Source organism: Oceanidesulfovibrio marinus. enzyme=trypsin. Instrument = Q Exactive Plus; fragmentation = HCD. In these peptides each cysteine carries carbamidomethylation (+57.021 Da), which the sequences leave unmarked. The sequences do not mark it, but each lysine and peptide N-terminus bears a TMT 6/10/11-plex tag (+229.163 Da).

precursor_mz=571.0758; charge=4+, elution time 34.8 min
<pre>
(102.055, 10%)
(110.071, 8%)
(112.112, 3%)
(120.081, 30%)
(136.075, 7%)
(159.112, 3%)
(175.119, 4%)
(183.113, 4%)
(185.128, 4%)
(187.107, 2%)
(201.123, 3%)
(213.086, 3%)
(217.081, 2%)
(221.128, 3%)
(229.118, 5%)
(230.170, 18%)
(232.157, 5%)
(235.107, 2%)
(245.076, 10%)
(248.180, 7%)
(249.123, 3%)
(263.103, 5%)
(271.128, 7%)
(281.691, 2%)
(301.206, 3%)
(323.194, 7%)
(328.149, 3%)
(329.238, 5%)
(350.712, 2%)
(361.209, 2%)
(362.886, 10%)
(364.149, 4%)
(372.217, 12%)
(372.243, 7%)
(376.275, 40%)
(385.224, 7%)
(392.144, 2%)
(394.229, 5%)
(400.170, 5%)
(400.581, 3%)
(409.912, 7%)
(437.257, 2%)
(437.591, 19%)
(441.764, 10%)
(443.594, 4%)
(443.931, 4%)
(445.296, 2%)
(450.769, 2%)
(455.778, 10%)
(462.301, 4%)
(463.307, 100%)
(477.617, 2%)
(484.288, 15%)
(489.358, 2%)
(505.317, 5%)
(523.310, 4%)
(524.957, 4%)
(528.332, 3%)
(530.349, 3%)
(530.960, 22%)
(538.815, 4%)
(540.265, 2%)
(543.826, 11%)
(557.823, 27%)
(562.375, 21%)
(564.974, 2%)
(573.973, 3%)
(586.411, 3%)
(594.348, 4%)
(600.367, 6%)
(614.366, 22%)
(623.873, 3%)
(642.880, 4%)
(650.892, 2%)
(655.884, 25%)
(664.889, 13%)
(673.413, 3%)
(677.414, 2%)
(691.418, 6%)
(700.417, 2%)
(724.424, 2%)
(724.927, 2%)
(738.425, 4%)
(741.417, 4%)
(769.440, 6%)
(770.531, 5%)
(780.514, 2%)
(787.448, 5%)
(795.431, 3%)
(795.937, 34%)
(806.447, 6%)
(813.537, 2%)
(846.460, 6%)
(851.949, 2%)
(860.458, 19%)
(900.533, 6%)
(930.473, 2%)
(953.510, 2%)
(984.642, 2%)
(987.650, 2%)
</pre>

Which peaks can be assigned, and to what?
376.28: y1 +K
463.31: y2 +S
232.16: y2++
562.38: y3 +V
281.69: y3++
691.42: y4 +E
806.45: y5 +D
953.51: y6 +F
455.78: b4++
484.29: b5++ +G
323.19: b5+++
557.82: b6++ +F
372.22: b6+++
614.37: b7++ +L
409.91: b7+++
664.89: b8++ +T
443.59: b8+++
738.43: b9++ +F
795.94: b10++ +D
530.96: b10+++
860.46: b11++ +E
573.97: b11+++
445.30: y2-H2O
673.41: y4-H2O
655.88: b8-H2O++
851.95: b11-NH3++
159.11: VS-CO internal
187.11: VS internal
201.12: EV-CO internal
217.08: DE-CO internal
221.13: TF-CO internal
229.12: EV internal
235.11: FD-CO internal
245.08: DE internal
249.12: TF internal
263.10: FD internal
364.15: TFD internal
392.14: FDE internal
102.06: Imm-E
110.07: Imm-H
120.08: Imm-F
230.17: tag ion
443.93: b8+++ 13C

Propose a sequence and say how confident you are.
GKEHGFLTFDEVSK, 99%